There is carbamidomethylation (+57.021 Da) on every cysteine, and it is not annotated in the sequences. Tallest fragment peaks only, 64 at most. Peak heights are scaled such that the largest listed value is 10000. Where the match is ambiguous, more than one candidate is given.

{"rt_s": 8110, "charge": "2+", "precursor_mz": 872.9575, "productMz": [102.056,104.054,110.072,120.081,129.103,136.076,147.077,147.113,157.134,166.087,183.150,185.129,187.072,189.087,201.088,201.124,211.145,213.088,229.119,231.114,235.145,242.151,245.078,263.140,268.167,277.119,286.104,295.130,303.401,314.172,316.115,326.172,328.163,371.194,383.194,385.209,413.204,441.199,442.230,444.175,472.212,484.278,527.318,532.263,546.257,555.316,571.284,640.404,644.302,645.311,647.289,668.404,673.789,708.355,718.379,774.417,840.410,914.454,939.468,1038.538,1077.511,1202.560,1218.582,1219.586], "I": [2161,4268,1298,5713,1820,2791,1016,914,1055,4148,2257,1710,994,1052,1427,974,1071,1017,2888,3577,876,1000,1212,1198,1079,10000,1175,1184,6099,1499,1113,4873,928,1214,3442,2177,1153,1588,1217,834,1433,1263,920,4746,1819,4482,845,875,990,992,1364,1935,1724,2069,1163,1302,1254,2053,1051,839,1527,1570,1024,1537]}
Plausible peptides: {"AIAELGIYPAVDPLDST": "probable, 90%"}
PTMs: none | Precursor mass error: +4.2 ppm | Bonds covered: 7 of 16 | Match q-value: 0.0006 | Peptide ends: one end was not made by the enzyme
Assignments:
internal DPL 326.172
y(5) 532.263
b(6) 555.316
internal PAVD 383.194
Y immonium 136.076
b(4) 385.209
y(1)-H2O 102.056
y(9) 914.454
b(7) 668.404
b(2) 185.129
internal DPLD 441.199
y(10) 1077.511
internal IAE 314.172
y(6) 647.289
internal AELG 371.194
internal PLDS 413.204
internal PAV 268.167
a(2) 157.134
y(2)-H2O 189.087
a(6) 527.318
a(7) 640.404

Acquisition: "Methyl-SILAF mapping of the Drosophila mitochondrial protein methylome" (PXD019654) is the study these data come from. Material from Drosophila melanogaster was analysed. The protein sample was treated with trypsin for digestion. Fragment ions were generated by HCD.